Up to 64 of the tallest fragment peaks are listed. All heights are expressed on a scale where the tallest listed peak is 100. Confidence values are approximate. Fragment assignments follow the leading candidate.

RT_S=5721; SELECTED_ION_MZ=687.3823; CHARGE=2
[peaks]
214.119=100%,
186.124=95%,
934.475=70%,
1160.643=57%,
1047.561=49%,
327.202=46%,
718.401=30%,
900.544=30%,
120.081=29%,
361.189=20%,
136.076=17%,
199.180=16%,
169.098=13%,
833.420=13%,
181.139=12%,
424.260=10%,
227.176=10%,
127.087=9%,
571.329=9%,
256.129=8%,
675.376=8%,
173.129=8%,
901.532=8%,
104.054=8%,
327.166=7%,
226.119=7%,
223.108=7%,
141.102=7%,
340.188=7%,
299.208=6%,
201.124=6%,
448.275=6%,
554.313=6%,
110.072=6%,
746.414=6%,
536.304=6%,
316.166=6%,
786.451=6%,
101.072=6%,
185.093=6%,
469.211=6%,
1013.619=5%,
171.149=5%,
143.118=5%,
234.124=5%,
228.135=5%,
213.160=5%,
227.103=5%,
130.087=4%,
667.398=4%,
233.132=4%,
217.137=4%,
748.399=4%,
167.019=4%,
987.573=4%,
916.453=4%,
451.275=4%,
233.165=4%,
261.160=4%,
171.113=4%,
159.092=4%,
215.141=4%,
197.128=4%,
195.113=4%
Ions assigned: y1 (181.139), y4 (424.260), y5 (571.329), y6 (718.401), y7 (833.420), y8 (934.475), y9 (1047.561), y10 (1160.643), b2 (214.119), b3 (327.202), y8-18 (916.453), a2 (186.124), a3 (299.208), int. IT-18 (197.128), int. LI-28 (199.180), int. VL (213.160), int. IT (215.141), int. LI (227.176), immonium F (120.081)
Candidate sequences: {"NVLITDFFGSVR[+6.0201]": "high, 99%"}
PTMs: a heavy SILAC label on R12
Formula: C57[13C]6H98N16O18
Precursor mass error: +3.9 ppm
Explained intensity: 65%
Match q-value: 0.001
Protein match: GPI-anchor transamidase (PIGK, Q92643)
Position in protein: 297-308
Precursor neutral mass: 1372.750 Da
Order not fixed by the main ion series: N1-V2, G9-V11

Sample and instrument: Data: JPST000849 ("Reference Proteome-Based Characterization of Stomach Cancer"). Species: Homo sapiens. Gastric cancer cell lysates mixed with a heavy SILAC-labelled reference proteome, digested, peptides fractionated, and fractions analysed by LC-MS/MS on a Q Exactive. Protein cleavage by trypsin. Peptides were fragmented with HCD and the spectra were recorded on Q Exactive.